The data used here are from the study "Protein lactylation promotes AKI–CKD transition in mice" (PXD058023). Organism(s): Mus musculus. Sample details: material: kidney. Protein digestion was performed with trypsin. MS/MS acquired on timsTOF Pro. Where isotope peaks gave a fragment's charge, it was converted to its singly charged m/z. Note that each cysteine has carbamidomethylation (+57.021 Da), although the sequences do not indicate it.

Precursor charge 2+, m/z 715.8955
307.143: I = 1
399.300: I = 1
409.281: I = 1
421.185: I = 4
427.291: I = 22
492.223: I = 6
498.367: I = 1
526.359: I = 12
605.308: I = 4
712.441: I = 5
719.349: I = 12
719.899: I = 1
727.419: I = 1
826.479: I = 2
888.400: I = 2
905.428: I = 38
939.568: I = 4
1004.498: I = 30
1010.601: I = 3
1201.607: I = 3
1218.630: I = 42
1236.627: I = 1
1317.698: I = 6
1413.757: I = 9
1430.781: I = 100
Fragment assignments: y2+ +CK at 307.143, y3+ +N at 421.185, y4+ +A at 492.223, y5+ +L at 605.308, y6+ +N at 719.349, y7+ +W at 905.428, y8+ +V at 1004.498, y9+ +K[+86.0368] at 1218.630, y10+ +V at 1317.698, b3+ +LVK[+86.0368] at 427.291, b4+ +V at 526.359, b5+ +W at 712.441, b6+ +N at 826.479, b7+ +L at 939.568, b8+ +A at 1010.601, y7-NH3+ at 888.400, y9-NH3+ at 1201.607, b3-H2O+ at 409.281, a3+ at 399.300, a4+ at 498.367, parent+ at 1430.781
Matches:
1) LVK[+86.0368]VWNLANCK - 90%
Modifications: hydroxyisobutyrylation on K3 | Precursor error: +0.9 ppm | Cleavages seen: 9 of 10 | Neutral mass: 1429.776 Da | Stretches of unproven order: C10-K11